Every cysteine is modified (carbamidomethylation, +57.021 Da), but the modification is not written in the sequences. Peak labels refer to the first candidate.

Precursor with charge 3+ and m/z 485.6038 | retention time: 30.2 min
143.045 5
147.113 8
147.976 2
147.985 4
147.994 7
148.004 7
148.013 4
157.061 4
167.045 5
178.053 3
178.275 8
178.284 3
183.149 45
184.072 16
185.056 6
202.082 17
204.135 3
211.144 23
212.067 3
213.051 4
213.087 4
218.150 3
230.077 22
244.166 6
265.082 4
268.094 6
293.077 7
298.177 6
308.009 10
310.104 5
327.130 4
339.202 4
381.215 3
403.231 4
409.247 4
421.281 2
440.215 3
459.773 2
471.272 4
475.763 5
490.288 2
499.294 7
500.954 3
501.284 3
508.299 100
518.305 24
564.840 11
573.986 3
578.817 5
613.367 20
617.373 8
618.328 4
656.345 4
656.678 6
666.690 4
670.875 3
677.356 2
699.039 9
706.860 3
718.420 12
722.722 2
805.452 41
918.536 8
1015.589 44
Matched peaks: 147.11 is y1, 204.14 is y2, 518.31 is y5, 617.37 is y6, 718.42 is y7, 805.45 is y8, 403.23 is y8²⁺, 918.54 is y9, 459.77 is y9²⁺, 1015.59 is y10, 508.30 is y10²⁺, 564.84 is y11²⁺, 613.37 is y12²⁺, 409.25 is y12³⁺, 670.88 is y13²⁺, 230.08 is b2, 327.13 is b3, 440.22 is b4, 501.28 is y5-NH3, 499.29 is y10-H2O²⁺, 212.07 is b2-H2O, 213.05 is b2-NH3, 310.10 is b3-NH3, 202.08 is a2, 183.15 is internal PL-CO, 211.14 is internal PL, 213.09 is internal DP, 298.18 is internal PIS, 421.28 is internal PLPI
Putative peptide: NDPLPISTVGTRGK
Probability: 99%
Mods: none | Molecular formula: C62H107N19O21 | Calculated mass: 1453.7889 Da | Precursor error: +0.5 ppm | Backbone bonds with an ion: 11 of 13 | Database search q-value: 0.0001 | Neutral mass: 1453.790 Da | Residues whose order the peaks leave open: G10-R12

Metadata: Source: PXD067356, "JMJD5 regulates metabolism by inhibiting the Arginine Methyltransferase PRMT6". Species listed for the study: Homo sapiens and Mus musculus. Digestion was done with trypsin. Instrument: Orbitrap Fusion Lumos (fragmentation by HCD).